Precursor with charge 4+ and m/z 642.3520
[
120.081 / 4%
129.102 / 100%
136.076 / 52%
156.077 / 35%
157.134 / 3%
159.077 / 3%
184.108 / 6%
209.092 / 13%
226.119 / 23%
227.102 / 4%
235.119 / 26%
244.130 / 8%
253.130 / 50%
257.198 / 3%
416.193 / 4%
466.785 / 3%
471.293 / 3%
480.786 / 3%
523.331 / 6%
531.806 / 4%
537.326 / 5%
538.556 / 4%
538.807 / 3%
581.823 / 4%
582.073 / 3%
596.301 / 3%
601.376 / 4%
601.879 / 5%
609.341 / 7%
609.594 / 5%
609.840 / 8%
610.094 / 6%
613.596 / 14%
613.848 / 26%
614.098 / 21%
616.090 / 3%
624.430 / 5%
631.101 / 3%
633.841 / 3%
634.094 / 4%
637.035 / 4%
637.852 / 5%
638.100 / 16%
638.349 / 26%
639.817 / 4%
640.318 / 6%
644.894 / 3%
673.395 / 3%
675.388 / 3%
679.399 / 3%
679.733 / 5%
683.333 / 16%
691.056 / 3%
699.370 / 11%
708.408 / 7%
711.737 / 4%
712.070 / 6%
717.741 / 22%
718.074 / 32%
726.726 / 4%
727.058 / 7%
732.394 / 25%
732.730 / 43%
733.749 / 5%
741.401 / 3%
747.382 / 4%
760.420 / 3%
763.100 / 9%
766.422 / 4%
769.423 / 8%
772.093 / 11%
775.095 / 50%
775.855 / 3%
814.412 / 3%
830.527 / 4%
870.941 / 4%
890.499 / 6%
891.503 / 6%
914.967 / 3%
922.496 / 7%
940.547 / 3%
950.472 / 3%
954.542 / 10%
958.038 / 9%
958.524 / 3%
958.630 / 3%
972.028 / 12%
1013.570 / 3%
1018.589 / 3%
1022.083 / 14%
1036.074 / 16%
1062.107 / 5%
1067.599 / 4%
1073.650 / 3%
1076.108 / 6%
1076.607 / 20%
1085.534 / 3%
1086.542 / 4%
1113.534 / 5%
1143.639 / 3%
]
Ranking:
#1 DKKVLRGYLKSSFGLRSSQYPH (secure)
Mods: none
Calculated monoisotopic mass: 2565.3816 Da
Precursor error: -1.0 ppm
Species: Trichoplusia ni
Measured neutral mass: 2565.379 Da
Residues the ladder does not order: L5-Y8, F13-Q19
Fragment matches:
120.081,imm F
136.076,imm Y
156.077,y1
226.119,b2-H2O
227.102,b2-NH3
235.119,y2-H2O
244.130,b2
253.130,y2
416.193,y3
471.293,b4
480.786,b8++
537.326,b9++
596.301,y10++
601.376,b10++
601.879,b10++ iso1
613.596,y21++++
613.848,y21++++ iso1
614.098,y21++++ iso2
637.852,p-H2O++++
638.100,p-NH3++++
638.349,p-NH3++++ iso1
639.817,y11++
644.894,b11++
679.399,b12-H2O++
683.333,y12++
699.370,y18+++
717.741,b19+++
718.074,b19+++ iso1
732.394,y19+++
732.730,y19+++ iso1
747.382,y13++
772.093,b20+++
775.095,y20+++
1067.599,b19-NH3++
1073.650,b9
1076.108,b19++

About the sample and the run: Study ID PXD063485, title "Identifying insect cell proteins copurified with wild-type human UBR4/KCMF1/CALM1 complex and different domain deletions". The sample originates from Trichoplusia ni. Recorded for this sample: strain: High Five cells; material: purified recombinant human UBR4/KCMF1/CALM1 complex with copurified insect proteins; extract: HisTrap affinity and size-exclusion purification. The peptides result from digestion with Asp-N. Note that the data were acquired on Orbitrap Exploris 480 with HCD fragmentation.